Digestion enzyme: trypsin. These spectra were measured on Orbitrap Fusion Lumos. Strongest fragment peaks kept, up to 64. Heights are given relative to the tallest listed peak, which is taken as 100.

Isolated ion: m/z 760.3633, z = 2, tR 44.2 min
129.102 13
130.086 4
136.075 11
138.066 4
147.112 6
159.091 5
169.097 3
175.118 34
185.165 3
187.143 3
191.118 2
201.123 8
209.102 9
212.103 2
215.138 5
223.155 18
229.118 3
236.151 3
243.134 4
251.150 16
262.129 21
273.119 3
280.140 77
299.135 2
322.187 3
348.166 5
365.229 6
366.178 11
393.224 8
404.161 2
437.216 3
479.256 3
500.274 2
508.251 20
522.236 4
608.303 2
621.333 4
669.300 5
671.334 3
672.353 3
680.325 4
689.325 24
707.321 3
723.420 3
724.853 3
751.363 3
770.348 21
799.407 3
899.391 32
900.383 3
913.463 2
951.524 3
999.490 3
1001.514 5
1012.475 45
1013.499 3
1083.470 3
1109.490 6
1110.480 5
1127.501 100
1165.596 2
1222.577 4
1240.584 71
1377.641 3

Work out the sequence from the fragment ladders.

Given a precursor m/z of 760.3633 and a charge of 2+, the neutral mass equals 1518.712 Da.

Start at 19.018 (water plus a proton) and follow the y series from the C-terminus:
y1 175.118: +156.100 = R
y? 522.236: +347.118 = a stretch of undetermined residues
y? 669.300: +147.064 = F
y? 770.348: +101.048 = T
y? 899.391: +129.043 = E
y? 1012.475: +113.084 = L/I
y? 1127.501: +115.026 = D
y? 1240.584: +113.083 = L/I
y? 1377.641: +137.057 = H
Delta mass, final y ion to intact peptide (MH+): 142.08 = maybe A + A

Take a proton (1.007) as the start and read the b series from the N-terminus:
b? 280.140: +279.133 = a stretch of undetermined residues
b? 393.224: +113.084 = L/I
b? 508.251: +115.027 = D
b? 621.333: +113.082 = L/I

What the steps support is (142.08 Da)HLDLETF(347.118 Da)R; they leave the rest open. L = Leu or Ile.

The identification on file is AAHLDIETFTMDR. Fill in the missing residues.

The gap of 142.08 is AA, calculated 142.074.
The gap of 347.118 is TMD, calculated 347.115.
Its calculated mass is 1518.714 Da, and the precursor gives 1518.712.

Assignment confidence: 99%
Identified fragments:
y1 175.118
int(LD-28) 201.123
int(AH) 209.102
int(IE-28) 215.138
int(HL-28) 223.155
int(LD) 229.118
int(IE) 243.134
int(HL) 251.150
b3-18 262.129
y2-17 273.119
b3 280.140
int(AHL) 322.187
a4 365.229
int(HLD) 366.178
b4 393.224
y3-17 404.161
int(AHLD) 437.216
b5 508.251
y4 522.236
b6 621.333
y5 669.300
y11-18^2 680.325
y11^2 689.325
p-18^2 751.363
y6 770.348
y7 899.391
y8 1012.475
y9-18 1109.490
y9-17 1110.480
y9 1127.501
y10-18 1222.577
y10 1240.584
y11 1377.641